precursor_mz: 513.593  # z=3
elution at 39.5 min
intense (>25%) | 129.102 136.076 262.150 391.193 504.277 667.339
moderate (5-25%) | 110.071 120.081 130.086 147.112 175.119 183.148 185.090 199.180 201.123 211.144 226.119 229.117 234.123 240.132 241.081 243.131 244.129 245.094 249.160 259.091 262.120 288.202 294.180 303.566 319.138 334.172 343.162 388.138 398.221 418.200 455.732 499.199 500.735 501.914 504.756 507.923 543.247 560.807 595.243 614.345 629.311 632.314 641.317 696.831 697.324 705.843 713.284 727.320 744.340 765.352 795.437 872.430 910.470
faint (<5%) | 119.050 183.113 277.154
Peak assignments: 175.119 is y1+ +R, 262.150 is y2+ +S, 391.193 is y3+ +E, 504.277 is y4+ +L, 667.339 is y5+ +Y, 334.172 is y5++, 795.437 is y6+ +K, 398.221 is y6++, 910.470 is y7+ +D, 455.732 is y7++, 641.317 is y10++ +EEL, 705.843 is y11++ +E, 629.311 is b5+, 744.340 is b6+ +D, 872.430 is b7+ +K, 244.129 is y4-NH3++, 632.314 is y10-H2O++, 696.831 is y11-H2O++, 697.324 is y11-NH3++, 240.132 is b2-H2O+, 185.090 is b3-H2O++, 499.199 is b4-NH3+, 727.320 is b6-NH3+, 507.923 is precursor-NH3+++, 201.123 is internal LD-CO, 229.117 is internal LD, 241.081 is internal EE-H2O, 249.160 is internal YL-CO, 259.091 is internal EE, 277.154 is internal YL, 136.076 is Y immonium
Candidate: KEEELDKYLESR (confident, 99%)
Mods: none
Intensity explained: 59%
Backbone bonds with an ion: 9 of 11
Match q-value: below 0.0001
From protein: Protein phosphatase 1A (PPM1A, O62829)

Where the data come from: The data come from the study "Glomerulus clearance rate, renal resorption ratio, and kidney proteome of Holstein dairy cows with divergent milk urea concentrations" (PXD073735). The sample was taken from Bos taurus. The peptides result from digestion with trypsin. MS used: Q Exactive HF.